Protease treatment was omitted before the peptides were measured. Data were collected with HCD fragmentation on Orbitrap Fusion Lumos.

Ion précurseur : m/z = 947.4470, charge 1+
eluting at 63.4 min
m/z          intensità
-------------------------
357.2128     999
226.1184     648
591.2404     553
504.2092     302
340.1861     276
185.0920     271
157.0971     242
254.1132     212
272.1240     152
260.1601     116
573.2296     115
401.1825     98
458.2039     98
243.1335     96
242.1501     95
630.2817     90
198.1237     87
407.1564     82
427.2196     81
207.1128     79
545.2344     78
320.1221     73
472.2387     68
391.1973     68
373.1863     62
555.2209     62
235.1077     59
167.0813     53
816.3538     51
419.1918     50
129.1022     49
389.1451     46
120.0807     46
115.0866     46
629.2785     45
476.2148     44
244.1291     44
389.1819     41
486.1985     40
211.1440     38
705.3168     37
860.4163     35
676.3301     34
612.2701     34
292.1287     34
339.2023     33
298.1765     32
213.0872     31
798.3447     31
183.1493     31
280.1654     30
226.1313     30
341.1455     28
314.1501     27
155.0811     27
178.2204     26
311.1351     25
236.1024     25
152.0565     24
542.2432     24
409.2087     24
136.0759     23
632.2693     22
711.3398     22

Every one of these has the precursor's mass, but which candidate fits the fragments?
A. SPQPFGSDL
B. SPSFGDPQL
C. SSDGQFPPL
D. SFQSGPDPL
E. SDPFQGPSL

The answer is B.

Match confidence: 99%
Ions assigned: 357.2128 y3; 226.1184 PQ internal; 591.2404 b6; 504.2092 PSFGD internal; 185.0920 b2; 157.0971 a2; 272.1240 b3; 260.1601 y2; 573.2296 b6-H2O; 401.1825 b4-H2O; 458.2039 b5-H2O; 242.1501 y2-H2O; 198.1237 PQ-CO internal; 407.1564 SFGD internal; 207.1128 SF-CO internal; 320.1221 FGD internal; 472.2387 y4; 391.1973 a4; 235.1077 SF internal; 816.3538 b8; 419.1918 b4; 120.0807 F immonium; 476.2148 b5; 244.1291 a3; 389.1819 PSFG internal; 860.4163 y8; 676.3301 y6; 292.1287 SFG internal; 339.2023 y3-H2O; 213.0872 DP internal; 798.3447 b8-H2O; 341.1455 DPQ internal